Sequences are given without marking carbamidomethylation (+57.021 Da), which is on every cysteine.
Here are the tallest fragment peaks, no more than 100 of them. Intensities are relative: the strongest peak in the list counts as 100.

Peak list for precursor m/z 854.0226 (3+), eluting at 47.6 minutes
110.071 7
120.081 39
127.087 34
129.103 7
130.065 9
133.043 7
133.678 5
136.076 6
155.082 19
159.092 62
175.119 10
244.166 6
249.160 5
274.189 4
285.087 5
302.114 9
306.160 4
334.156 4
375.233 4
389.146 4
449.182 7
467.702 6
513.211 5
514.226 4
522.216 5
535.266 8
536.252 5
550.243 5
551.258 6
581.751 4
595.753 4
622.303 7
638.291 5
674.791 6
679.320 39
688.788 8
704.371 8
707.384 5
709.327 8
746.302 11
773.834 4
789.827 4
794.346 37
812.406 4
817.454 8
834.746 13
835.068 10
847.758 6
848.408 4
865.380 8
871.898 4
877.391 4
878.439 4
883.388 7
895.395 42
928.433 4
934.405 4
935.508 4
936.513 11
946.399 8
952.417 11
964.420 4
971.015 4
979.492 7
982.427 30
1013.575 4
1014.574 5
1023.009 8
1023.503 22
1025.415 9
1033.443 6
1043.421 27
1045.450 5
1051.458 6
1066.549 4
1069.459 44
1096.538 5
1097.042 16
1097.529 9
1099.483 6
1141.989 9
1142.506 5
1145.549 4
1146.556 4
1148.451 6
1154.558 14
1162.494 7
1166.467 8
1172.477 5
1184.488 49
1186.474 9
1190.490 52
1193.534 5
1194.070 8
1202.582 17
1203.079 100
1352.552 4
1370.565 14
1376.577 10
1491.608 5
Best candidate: N[Deamidated]GAGLHSASSCFWDSSTDGSCTVR
Confidence: 95%
Elemental formula: C103H154N32O41S2
Calculated mass: 2559.0391 Da
Mass error: +2.7 ppm
Matched intensity: 55%
Cleavages seen: 17 of 23
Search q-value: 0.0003
Measured neutral mass: 2559.046 Da
Assigned peaks: y1 175.119 | y2 274.189 | y3 375.233 | y4 535.266 | y5 622.303 | y6 679.320 | y7 794.346 | y8 895.395 | y9 982.427 | y10 1069.459 | y11 1184.488 | y12 1370.565 | b6 551.258 | b7 638.291 | b8 709.327 | b10 883.388 | b11 1043.421 | b11^2 522.216 | b12 1190.490 | b12^2 595.753 | b13 1376.577 | b13^2 688.788 | b14 1491.608 | b14^2 746.302 | y8-H2O 877.391 | y9-H2O 964.420 | y10-H2O 1051.458 | y11-H2O 1166.467 | y12-H2O 1352.552 | b10-H2O 865.380 | b11-H2O 1025.415 | b11-H2O^2 513.211 | b12-H2O 1172.477 | a12 1162.494 | int. WD 302.114 | int. FW-CO 306.160 | int. FW 334.156 | int. WDS 389.146 | int. FWD 449.182 | H immonium 110.071 | F immonium 120.081 | C(cam) immonium 133.043 | W immonium 159.092

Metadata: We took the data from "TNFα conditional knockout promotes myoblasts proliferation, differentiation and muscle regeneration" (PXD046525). Sample source (organism): Mus musculus. Experimental condition: material: primary myoblasts; genotype: floxed control (Tnf flox); time: 2 days differentiation; extract: nuclear protein fraction. Proteins were proteolysed with trypsin. MS2 spectra: HCD, acquired on Orbitrap Exploris 480.